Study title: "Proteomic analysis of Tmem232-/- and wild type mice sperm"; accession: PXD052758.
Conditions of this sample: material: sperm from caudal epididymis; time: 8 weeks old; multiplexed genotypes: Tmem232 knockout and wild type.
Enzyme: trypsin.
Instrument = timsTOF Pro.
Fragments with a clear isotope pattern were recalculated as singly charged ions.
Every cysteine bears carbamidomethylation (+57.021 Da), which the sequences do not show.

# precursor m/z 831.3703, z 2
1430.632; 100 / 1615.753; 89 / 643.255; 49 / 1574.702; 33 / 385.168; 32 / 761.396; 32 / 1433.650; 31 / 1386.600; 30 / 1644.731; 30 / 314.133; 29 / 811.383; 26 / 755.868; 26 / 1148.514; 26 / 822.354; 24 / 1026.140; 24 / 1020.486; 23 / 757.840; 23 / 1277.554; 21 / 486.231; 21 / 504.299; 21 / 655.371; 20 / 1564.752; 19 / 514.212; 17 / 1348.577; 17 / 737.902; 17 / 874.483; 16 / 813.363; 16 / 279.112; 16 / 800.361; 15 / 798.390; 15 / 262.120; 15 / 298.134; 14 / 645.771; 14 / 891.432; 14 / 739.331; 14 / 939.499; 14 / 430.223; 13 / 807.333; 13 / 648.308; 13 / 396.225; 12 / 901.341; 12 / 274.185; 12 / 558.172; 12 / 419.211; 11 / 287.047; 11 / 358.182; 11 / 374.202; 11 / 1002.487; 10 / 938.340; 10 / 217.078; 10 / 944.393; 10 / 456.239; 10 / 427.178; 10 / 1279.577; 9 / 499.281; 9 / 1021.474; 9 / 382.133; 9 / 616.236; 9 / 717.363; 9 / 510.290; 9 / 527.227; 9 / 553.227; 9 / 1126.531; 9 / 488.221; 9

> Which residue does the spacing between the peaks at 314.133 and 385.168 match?
Peak-to-peak difference 71.035; matches alanine (A), residue mass 71.037.

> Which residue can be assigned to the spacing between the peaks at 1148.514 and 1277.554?
Subtraction gives 129.040, which matches the residue mass of glutamate (E) (129.043).

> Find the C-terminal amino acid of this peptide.
R = arginine.

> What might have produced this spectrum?
1. SPEAEEEEEQVMVR: 99%

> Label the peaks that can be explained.
y2 at 274.185; b3 at 314.133; b4 at 385.168; PEAE internal at 427.178; y4 at 504.299; b5 at 514.212; b6 at 643.255; y12^2+ at 739.331; y6 at 761.396; precursor-18^2+ at 822.354; b8 at 901.341; y9 at 1148.514; y10 at 1277.554; y13 at 1574.702

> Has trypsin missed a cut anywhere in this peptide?
None were missed.

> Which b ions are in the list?
b3, b4, b5, b6 and b8.